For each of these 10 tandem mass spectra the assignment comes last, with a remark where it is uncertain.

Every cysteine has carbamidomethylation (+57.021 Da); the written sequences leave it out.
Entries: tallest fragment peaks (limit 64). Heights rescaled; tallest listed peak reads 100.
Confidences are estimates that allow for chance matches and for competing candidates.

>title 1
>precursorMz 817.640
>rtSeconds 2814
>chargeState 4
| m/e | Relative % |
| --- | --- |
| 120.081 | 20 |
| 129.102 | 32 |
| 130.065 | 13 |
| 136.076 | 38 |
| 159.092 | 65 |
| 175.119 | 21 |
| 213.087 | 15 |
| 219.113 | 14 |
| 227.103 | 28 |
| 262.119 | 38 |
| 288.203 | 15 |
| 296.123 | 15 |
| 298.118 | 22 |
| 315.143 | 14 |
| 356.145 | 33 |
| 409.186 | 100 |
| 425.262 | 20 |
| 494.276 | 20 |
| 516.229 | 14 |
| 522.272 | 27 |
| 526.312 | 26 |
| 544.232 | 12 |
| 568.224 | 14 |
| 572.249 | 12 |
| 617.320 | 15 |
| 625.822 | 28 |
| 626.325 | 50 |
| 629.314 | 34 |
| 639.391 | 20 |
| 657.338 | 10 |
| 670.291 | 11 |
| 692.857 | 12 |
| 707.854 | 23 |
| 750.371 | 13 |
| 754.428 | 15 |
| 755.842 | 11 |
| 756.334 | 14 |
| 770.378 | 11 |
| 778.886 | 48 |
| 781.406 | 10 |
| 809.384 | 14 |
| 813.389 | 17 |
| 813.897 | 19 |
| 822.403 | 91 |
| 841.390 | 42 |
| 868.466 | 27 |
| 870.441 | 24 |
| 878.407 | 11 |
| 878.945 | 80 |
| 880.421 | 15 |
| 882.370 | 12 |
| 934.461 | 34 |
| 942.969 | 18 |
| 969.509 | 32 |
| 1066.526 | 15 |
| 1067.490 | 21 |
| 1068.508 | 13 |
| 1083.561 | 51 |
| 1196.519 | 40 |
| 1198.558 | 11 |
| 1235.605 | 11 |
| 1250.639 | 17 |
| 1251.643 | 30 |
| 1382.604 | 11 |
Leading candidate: IKEEEPDPEEWQLSGDSTLNTNDLTHLR picked at isotope +1 (confidence 0.90)
Backbone bonds with an ion: 19 of 27
Protein: Transcription factor Sp3 (SP3, Q02447)
Species: Homo sapiens
Measured neutral mass: 3266.531 Da (M+1 peak)
Order not shown by the fragments: I1-E5, P6-D7, P8-E9, S17-L19
Assignments:
159.092 → imm. W
175.119 → y1+
213.087 → int(PD)
227.103 → int(EP)
288.203 → y2+
315.143 → int(WQ)
356.145 → int(EEP)
425.262 → y3+
516.229 → int(KEEE)
526.312 → y4+
568.224 → int(PDPEE)
629.314 → b5+
639.391 → y5+
692.857 → y12++
750.371 → y13++
754.428 → y6+
755.842 → b12++
770.378 → y14-NH3++
778.886 → y14++
809.384 → y21+++
813.389 → y15-H2O++
813.897 → y15-NH3++
822.403 → y15++
841.390 → b7+
868.466 → y7+
870.441 → y16-NH3++
878.945 → y16++
934.461 → y17-NH3++
942.969 → y17++
969.509 → y8+
1066.526 → y9-NH3+
1067.490 → b9+
1083.561 → y9+
1196.519 → b10+
1382.604 → b11+

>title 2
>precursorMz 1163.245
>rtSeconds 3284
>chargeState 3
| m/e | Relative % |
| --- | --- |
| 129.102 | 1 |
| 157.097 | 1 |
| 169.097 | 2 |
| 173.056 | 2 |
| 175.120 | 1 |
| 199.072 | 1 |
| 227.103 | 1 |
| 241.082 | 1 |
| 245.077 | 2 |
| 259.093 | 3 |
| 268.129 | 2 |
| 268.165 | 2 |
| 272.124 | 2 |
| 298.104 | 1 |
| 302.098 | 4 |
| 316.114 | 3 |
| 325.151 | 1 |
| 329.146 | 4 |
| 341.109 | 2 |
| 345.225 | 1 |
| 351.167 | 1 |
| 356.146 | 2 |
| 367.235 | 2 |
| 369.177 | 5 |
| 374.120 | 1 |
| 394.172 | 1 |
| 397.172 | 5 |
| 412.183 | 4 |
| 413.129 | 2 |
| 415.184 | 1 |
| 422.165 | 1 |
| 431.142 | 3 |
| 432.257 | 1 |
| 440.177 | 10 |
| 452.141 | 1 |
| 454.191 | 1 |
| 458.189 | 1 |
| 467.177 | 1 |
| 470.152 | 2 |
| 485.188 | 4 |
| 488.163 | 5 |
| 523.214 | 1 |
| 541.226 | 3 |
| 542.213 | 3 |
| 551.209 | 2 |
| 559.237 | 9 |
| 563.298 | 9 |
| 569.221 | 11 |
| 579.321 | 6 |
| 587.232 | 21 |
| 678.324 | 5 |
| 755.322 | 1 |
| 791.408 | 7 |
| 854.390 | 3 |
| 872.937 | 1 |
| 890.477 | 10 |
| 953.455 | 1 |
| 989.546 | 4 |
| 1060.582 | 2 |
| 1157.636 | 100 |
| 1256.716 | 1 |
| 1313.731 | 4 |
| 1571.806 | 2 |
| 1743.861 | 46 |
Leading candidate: DSKAYYHLLEQ(deam)VAPKGDEEGVPAVVIDMSGLR (confidence 0.45); else DSKAYYHLLEQVAPKGDEEGVPAVVIDMSGLR picked at isotope +1 (confidence 0.45)
Protein: Plastin-2 (LCP1, P13796)
Species: Homo sapiens
Measured neutral mass: 3486.713 Da
Assignments, taking the likeliest candidate:
129.102 → int(GV-CO)
157.097 → int(GV)
169.097 → int(AP)
173.056 → int(GD)
175.120 → y1+
241.082 → int(EQ(deam)-H2O)
245.077 → int(DE)
259.093 → int(EQ(deam))
268.165 → int(VAP)
298.104 → int(EEG-H2O)
302.098 → int(GDE)
316.114 → int(EEG)
345.225 → y3+
367.235 → int(VPAV)
374.120 → int(DEE)
415.184 → int(EEGV)
431.142 → int(GDEE)
432.257 → y4+
563.298 → y5+
579.321 → y11++
678.324 → y6+
791.408 → y7+
890.477 → y8+
989.546 → y9+
1060.582 → y10+
1157.636 → y11+
1256.716 → y12+
1313.731 → y13+
1571.806 → y15+
1743.861 → y17+

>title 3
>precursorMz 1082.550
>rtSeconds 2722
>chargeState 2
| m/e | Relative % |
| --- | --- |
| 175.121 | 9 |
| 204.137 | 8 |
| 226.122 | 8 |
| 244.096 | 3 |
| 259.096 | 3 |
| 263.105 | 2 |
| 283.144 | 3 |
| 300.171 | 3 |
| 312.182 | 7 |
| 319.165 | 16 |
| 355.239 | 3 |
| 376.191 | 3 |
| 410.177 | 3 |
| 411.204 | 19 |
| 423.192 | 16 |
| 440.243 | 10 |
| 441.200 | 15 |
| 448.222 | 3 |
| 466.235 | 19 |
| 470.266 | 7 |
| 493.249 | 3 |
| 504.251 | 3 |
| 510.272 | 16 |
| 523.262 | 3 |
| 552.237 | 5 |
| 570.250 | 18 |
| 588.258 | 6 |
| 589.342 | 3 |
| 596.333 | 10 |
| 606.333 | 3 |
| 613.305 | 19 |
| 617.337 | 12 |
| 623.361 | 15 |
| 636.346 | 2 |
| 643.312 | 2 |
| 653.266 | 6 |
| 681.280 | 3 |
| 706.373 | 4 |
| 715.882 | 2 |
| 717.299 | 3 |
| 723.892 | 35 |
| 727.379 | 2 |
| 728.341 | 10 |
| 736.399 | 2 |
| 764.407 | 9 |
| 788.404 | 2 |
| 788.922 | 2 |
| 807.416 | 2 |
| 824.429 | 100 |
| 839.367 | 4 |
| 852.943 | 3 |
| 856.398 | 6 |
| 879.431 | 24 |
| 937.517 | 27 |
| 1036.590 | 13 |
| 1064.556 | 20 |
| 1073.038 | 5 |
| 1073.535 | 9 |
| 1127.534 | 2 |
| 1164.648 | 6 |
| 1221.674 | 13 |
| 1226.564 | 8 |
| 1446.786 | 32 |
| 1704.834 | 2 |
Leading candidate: LTGSTEEPQGQVLPMGVQHR (confidence 0.99)
Backbone bonds with an ion: 12 of 19
Protein: Coiled-coil domain-containing protein 40 (CCDC40, Q4G0X9)
Species: Homo sapiens
Measured neutral mass: 2163.085 Da
Order not shown by the fragments: L1-T5, P8-Q9, G16-V17
Assignments:
175.121 → y1+
226.122 → int(PQ)
259.096 → int(EE)
283.144 → int(PQG)
312.182 → y2+
411.204 → int(PQGQ)
440.243 → y3+
510.272 → int(PQGQV)
596.333 → y5+
623.361 → int(PQGQVL)
723.892 → y13++
727.379 → y6+
807.416 → y7-NH3+
824.429 → y7+
852.943 → y15++
937.517 → y8+
1036.590 → y9+
1164.648 → y10+
1221.674 → y11+
1446.786 → y13+

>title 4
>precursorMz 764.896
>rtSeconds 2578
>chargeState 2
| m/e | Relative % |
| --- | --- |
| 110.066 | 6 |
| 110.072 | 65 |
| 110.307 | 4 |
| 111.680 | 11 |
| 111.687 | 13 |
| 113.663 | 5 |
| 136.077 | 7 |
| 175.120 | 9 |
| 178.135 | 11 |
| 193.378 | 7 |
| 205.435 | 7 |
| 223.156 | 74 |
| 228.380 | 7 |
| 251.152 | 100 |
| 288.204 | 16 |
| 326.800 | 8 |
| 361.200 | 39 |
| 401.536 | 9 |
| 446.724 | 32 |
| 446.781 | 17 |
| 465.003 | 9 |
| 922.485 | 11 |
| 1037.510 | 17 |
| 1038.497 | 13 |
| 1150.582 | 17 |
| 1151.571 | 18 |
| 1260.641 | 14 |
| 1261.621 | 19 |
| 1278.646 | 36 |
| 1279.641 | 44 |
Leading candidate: HLQIN(deam)QTFEELR (confidence 0.65); else HLQINQ(deam)TFEELR (confidence 0.25)
Measured neutral mass: 1527.777 Da
Assignments, taking the likeliest candidate:
110.072 → imm. H
175.120 → y1+
223.156 → a2+
251.152 → b2+
288.204 → y2+
361.200 → b3-H2O+
1037.510 → y8+
1150.582 → y9+
1260.641 → y10-H2O+
1261.621 → y10-NH3+
1278.646 → y10+
1279.641 → y10+ isotope

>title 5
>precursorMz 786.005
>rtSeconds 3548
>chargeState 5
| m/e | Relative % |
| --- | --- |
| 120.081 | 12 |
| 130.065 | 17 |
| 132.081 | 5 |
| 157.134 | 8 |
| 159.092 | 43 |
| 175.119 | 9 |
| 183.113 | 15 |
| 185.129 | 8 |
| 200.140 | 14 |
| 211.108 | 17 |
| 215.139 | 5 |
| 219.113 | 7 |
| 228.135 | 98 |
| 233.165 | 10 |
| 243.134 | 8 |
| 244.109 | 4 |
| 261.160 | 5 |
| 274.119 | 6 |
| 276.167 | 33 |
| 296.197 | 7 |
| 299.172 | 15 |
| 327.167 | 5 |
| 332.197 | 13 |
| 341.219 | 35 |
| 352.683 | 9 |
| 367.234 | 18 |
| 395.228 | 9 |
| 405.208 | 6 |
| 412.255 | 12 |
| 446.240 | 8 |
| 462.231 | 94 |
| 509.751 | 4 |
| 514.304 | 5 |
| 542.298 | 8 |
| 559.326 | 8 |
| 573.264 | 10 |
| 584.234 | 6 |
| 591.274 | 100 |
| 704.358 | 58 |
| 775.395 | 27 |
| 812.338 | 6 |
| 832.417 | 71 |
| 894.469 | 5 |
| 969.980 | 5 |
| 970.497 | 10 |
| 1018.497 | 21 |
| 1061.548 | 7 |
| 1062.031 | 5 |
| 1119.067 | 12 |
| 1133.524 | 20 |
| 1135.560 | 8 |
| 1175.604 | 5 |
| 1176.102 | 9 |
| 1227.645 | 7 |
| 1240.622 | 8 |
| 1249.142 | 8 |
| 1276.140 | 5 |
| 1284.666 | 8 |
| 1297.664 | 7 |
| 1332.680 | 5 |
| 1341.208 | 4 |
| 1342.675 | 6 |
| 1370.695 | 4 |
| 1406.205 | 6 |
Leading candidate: LNLAFIANLFNRYPALHKPENQDIDWGALEGETR (confidence 0.90)
Backbone bonds with an ion: 14 of 33
Protein: Plastin-2 (LCP1, P13796)
Species: Homo sapiens
Measured neutral mass: 3924.989 Da
Order not shown by the fragments: L1-N2, I6-I24
Assignments:
120.081 → imm. F
157.134 → int(LA-CO)
159.092 → imm. W
175.119 → y1+
185.129 → int(LA)
200.140 → a2+
211.108 → b2-NH3+
215.139 → int(LE-CO)
219.113 → int(AF)
228.135 → b2+
233.165 → int(FI-CO)
243.134 → int(LE)
244.109 → int(WG)
261.160 → int(FI)
276.167 → y2+
299.172 → int(NLA)
332.197 → int(LAF)
341.219 → b3+
352.683 → y6++
395.228 → b4-NH3+
405.208 → y3+
412.255 → b4+
446.240 → int(NLAF)
462.231 → y4+
509.751 → y9++
542.298 → b5-NH3+
559.326 → b5+
573.264 → y5-H2O+
584.234 → int(PENQD)
591.274 → y5+
704.358 → y6+
775.395 → y7+
832.417 → y8+
1018.497 → y9+
1133.524 → y10+

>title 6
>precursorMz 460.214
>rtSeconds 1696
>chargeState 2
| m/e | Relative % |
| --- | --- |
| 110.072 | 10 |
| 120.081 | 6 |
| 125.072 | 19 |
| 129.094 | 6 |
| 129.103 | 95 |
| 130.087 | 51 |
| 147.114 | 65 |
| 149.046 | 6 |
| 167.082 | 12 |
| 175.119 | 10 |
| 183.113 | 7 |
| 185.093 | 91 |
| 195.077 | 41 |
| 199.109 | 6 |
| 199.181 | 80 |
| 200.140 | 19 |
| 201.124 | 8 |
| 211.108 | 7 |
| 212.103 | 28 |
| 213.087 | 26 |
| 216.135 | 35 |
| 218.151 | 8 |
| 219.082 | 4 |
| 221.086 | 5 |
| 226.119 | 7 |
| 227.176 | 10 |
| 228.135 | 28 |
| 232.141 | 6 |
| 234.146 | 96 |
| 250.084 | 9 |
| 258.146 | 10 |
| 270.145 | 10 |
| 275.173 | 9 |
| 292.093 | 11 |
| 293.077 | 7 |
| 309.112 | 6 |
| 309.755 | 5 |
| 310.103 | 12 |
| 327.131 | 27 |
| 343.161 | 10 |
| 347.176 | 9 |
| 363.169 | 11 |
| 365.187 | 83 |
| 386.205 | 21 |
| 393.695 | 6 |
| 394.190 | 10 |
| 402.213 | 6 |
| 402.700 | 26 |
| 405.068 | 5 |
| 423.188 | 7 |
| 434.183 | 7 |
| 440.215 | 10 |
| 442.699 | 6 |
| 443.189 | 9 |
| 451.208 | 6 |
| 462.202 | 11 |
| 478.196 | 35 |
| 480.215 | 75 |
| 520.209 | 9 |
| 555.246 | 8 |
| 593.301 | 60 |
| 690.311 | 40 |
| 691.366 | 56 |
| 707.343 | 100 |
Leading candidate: DPNLN(deam)MSK (confidence 0.99)
Backbone bonds with an ion: 7 of 7
Protein: Potassium voltage-gated channel subfamily A member 10 (KCNA10, Q16322)
Species: Homo sapiens
Measured neutral mass: 918.413 Da
Order not shown by the fragments: none
Assignments:
129.103 → y1-H2O+
130.087 → y1-NH3+
147.114 → y1+
185.093 → a2+
195.077 → b2-H2O+
200.140 → int(NL-CO)
212.103 → int(PN)
213.087 → b2+
216.135 → y2-H2O+
219.082 → int(MS)
228.135 → int(NL)
234.146 → y2+
310.103 → b3-NH3+
327.131 → b3+
343.161 → int(NLN(deam))
347.176 → y3-H2O+
365.187 → y3+
393.695 → y7-H2O++
394.190 → y7-NH3++
402.700 → y7++
423.188 → b4-NH3+
440.215 → b4+
451.208 → parent-H2O++
462.202 → y4-H2O+
480.215 → y4+
555.246 → b5+
593.301 → y5+
690.311 → y6-NH3+
707.343 → y6+

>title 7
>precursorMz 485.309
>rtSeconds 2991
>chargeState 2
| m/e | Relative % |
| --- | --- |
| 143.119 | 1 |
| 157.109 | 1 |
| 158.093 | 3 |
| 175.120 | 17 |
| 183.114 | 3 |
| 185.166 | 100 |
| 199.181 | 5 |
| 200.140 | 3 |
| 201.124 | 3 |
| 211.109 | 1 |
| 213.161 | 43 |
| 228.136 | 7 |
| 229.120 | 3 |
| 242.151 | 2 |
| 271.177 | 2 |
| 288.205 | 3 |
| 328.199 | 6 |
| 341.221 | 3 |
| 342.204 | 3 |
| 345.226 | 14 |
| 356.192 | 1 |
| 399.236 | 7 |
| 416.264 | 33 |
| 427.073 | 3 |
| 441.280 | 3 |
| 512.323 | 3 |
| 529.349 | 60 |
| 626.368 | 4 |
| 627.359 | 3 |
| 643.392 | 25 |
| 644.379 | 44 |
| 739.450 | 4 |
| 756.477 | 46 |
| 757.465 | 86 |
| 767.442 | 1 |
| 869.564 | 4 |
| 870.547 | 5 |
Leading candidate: VIIN(deam)IAGLR (confidence 0.99)
Backbone bonds with an ion: 8 of 8
Protein: Potassium voltage-gated channel subfamily A member 10 (KCNA10, Q16322)
Species: Homo sapiens
Measured neutral mass: 968.603 Da
Order not shown by the fragments: none
Assignments:
157.109 → y1-H2O+
158.093 → y1-NH3+
175.120 → y1+
185.166 → a2+
201.124 → int(IN(deam)-CO)
213.161 → b2+
229.120 → int(IN(deam))
242.151 → int(IAG)
271.177 → y2-NH3+
288.205 → y2+
328.199 → y3-NH3+
342.204 → int(IIN(deam))
345.226 → y3+
399.236 → y4-NH3+
416.264 → y4+
512.323 → y5-NH3+
529.349 → y5+
644.379 → y6+
757.465 → y7+
870.547 → y8+

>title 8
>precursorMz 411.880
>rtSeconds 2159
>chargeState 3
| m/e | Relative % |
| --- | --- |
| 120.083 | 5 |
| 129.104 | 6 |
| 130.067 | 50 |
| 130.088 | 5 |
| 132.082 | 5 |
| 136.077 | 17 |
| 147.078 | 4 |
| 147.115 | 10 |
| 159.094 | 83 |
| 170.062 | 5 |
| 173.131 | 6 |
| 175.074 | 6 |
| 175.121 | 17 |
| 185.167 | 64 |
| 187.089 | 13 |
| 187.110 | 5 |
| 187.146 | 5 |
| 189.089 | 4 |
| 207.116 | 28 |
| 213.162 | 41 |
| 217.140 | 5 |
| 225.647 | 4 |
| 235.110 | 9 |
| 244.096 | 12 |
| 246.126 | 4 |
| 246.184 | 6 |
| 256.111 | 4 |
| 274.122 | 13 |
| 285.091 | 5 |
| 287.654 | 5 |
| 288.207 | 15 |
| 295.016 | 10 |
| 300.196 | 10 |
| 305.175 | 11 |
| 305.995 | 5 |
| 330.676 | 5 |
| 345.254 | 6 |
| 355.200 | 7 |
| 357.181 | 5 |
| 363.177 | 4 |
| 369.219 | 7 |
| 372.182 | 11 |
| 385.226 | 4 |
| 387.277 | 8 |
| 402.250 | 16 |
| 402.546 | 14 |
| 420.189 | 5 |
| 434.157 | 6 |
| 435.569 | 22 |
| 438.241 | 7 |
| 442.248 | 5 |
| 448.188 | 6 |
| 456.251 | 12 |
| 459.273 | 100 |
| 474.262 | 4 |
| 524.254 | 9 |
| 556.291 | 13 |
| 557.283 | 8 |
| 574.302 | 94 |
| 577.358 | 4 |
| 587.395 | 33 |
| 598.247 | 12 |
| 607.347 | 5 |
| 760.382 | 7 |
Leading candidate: IVSSSWDGNLR (confidence 0.99)
Backbone bonds with an ion: 8 of 10
Protein: DDB1- and CUL4-associated factor 11 (DCAF11, Q8TEB1)
Species: Homo sapiens
Measured neutral mass: 1232.618 Da
Order not shown by the fragments: I1-V2
Assignments:
147.078 → int(SS-CO)
159.094 → imm. W
175.074 → int(SS)
175.121 → y1+
185.167 → a2+
187.110 → int(VS)
213.162 → b2+
246.126 → int(SW-CO)
256.111 → int(SW-H2O)
274.122 → int(SW)
287.654 → y5++
288.207 → y2+
300.196 → b3+
369.219 → b4-H2O+
372.182 → y6-NH3++
385.226 → y3-NH3+
402.250 → y3+
442.248 → y4-NH3+
448.188 → int(SSSW)
456.251 → b5-H2O+
459.273 → y4+
474.262 → b5+
556.291 → y5-H2O+
574.302 → y5+
760.382 → y6+

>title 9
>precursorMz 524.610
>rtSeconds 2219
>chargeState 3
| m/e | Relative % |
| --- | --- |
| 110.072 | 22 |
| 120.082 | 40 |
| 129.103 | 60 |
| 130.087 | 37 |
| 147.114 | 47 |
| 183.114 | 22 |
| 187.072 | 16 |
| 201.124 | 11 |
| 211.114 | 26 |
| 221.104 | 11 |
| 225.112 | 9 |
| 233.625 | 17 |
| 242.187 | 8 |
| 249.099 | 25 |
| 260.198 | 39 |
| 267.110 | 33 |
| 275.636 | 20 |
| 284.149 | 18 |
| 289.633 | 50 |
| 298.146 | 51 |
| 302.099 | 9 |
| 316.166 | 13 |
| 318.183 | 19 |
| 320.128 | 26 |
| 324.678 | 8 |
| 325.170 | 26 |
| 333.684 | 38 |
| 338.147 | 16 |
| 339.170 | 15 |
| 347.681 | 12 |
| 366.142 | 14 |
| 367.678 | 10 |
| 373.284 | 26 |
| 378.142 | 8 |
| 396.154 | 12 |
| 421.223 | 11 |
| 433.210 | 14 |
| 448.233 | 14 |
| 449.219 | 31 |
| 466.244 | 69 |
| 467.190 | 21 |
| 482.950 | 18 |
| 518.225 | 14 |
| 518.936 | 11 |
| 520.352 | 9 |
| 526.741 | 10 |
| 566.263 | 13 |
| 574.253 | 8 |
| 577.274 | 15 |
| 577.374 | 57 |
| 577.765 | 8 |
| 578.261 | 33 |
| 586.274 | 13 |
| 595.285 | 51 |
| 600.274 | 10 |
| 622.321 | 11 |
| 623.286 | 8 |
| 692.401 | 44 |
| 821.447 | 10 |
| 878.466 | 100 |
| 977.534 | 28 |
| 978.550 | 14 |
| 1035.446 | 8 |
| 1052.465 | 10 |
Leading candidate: KAEHQ(deam)VGEDGFLLK (confidence 0.99)
Backbone bonds with an ion: 11 of 13
Measured neutral mass: 1570.808 Da
Order not shown by the fragments: K1-E3
Assignments:
110.072 → imm. H
120.082 → imm. F
129.103 → y1-H2O+
130.087 → y1-NH3+
147.114 → y1+
183.114 → b2-NH3+
187.072 → int(GE)
225.112 → b4-NH3++
233.625 → b4++
242.187 → y2-H2O+
249.099 → int(EH-H2O)
260.198 → y2+
267.110 → int(EH)
289.633 → b5-NH3++
298.146 → b5++
302.099 → int(GED)
318.183 → int(GFL)
320.128 → int(DGF)
338.147 → int(AEH)
339.170 → b6-NH3++
347.681 → b6++
367.678 → b7-NH3++
373.284 → y3+
378.142 → int(EHQ(deam)-H2O)
396.154 → int(EHQ(deam))
433.210 → int(DGFL)
448.233 → b4-H2O+
449.219 → b4-NH3+
466.244 → b4+
467.190 → int(AEHQ(deam))
518.225 → b10-NH3++
518.936 → parent-NH3+++
520.352 → y4+
526.741 → b10++
577.274 → b5-H2O+
577.374 → y5+
578.261 → b5-NH3+
595.285 → b5+
600.274 → b11++
622.321 → y11++
692.401 → y6+
821.447 → y7+
878.466 → y8+
977.534 → y9+
1035.446 → b10-NH3+
1052.465 → b10+

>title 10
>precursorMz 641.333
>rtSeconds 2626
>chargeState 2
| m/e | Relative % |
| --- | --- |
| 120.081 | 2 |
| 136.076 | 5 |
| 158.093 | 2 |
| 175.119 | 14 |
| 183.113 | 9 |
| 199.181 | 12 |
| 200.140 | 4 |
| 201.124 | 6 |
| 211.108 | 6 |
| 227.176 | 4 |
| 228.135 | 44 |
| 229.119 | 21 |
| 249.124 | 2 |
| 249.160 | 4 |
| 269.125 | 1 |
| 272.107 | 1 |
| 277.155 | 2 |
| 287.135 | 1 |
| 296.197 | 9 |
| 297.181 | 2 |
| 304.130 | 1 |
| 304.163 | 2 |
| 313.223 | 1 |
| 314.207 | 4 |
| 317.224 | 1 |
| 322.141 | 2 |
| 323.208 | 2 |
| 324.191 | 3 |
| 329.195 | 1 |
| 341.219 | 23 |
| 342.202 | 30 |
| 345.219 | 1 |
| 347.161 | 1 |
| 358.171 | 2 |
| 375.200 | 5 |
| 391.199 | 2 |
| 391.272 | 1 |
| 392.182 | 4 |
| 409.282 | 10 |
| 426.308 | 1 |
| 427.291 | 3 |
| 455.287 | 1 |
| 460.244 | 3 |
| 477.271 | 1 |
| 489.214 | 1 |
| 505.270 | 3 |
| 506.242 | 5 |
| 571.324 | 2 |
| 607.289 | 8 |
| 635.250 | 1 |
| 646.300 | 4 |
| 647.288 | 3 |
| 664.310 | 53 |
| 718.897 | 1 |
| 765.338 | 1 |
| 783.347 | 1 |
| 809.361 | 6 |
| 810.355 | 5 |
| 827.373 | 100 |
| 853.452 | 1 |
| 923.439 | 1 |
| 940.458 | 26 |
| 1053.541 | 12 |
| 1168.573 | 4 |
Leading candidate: IN(deam)LIYGTMAER (confidence 0.95); else INLIYGTMAER picked at isotope +1 (confidence 0.05)
Backbone bonds with an ion: 10 of 10
Protein: MOB kinase activator 3C (MOB3C, Q70IA8)
Species: Homo sapiens
Measured neutral mass: 1280.651 Da
Order not shown by the fragments: none
Assignments, taking the likeliest candidate:
136.076 → imm. Y
158.093 → y1-NH3+
175.119 → y1+
199.181 → int(LI-CO)
201.124 → a2+
211.108 → b2-H2O+
227.176 → int(LI)
229.119 → b2+
249.160 → int(IY-CO)
277.155 → int(IY)
287.135 → y2-NH3+
304.130 → int(YGT-H2O)
304.163 → y2+
314.207 → a3+
322.141 → int(YGT)
324.191 → b3-H2O+
342.202 → b3+
358.171 → y3-NH3+
375.200 → y3+
427.291 → a4+
455.287 → b4+
489.214 → y4-NH3+
505.270 → int(N(deam)LIY)
506.242 → y4+
607.289 → y5+
646.300 → y6-H2O+
647.288 → y6-NH3+
664.310 → y6+
809.361 → y7-H2O+
810.355 → y7-NH3+
827.373 → y7+
923.439 → y8-NH3+
940.458 → y8+
1053.541 → y9+
1168.573 → y10+

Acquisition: In terms of species, the sample is from Homo sapiens. Digestion was done with trypsin. Fragmentation technique: HCD.